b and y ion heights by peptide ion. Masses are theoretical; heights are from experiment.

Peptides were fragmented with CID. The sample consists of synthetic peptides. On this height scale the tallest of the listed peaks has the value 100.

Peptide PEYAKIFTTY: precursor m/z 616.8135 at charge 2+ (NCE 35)
182.081,5 "y_1"; 227.103,41 "b_2"; 283.129,24 "y_2"; 384.177,9 "y_3"; 390.166,19 "b_3"
461.203,18 "b_4"; 475.753,5 "b_8^2"; 503.766,12 "y_8^2"; 526.277,28 "b_9^2"; 531.245,16 "y_4"
589.298,19 "b_5"; 644.329,7 "y_5"; 702.382,30 "b_6"; 772.424,19 "y_6"; 843.461,30 "y_7"
849.451,33 "b_7"; 950.498,28 "b_8"; 1006.524,100 "y_8"; 1051.546,17 "b_9"; 1135.567,11 "y_9"

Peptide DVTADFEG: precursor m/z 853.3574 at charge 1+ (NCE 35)
316.150,1 "b_3"; 352.150,2 "y_3"; 387.187,2 "b_4"; 467.177,3 "y_4"; 502.214,11 "b_5"
538.214,4 "y_5"; 639.262,23 "y_6"; 649.283,50 "b_6"; 778.325,100 "b_7"

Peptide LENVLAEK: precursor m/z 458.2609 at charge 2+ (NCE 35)
147.113,2 "y_1"; 243.134,38 "b_2"; 276.155,4 "y_2"; 347.193,14 "y_3"; 357.177,8 "b_3"
559.345,10 "y_5"; 569.329,4 "b_5"; 640.366,2 "b_6"; 673.388,100 "y_6"; 769.409,2 "b_7"
802.430,11 "y_7"